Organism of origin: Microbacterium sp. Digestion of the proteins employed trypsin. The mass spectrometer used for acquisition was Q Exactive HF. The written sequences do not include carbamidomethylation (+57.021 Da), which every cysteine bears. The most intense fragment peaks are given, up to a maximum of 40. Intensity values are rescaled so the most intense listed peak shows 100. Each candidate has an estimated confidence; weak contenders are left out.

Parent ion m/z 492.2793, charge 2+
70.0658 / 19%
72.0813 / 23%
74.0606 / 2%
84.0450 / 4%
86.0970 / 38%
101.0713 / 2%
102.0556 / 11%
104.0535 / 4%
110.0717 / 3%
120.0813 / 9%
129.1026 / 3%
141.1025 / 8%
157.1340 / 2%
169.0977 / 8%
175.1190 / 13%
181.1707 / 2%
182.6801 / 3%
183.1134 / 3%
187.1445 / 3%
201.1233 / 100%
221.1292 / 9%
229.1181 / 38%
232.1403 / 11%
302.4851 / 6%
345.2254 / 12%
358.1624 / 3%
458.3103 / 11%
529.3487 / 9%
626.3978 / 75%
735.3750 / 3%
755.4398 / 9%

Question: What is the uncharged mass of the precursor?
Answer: 982.544 Da, i.e. (m/z − 1.00728) × 2.

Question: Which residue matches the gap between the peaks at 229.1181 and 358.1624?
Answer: A residue mass of 129.0426, that of glutamate (E), matches the observed gap of 129.0443.

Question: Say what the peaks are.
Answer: 175.12 = y1 | 232.14 = y2 | 345.23 = y3 | 458.31 = y4 | 529.35 = y5 | 626.40 = y6 | 755.44 = y7 | 229.12 = b2 | 358.16 = b3 | 201.12 = a2 | 141.10 = int(PA-CO) | 169.10 = int(PA) | 70.07 = imm P | 84.05 = imm E-H2O | 86.10 = imm L/I | 102.06 = imm E

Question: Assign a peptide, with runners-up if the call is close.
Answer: DLEPALLGR (prob. 0.99)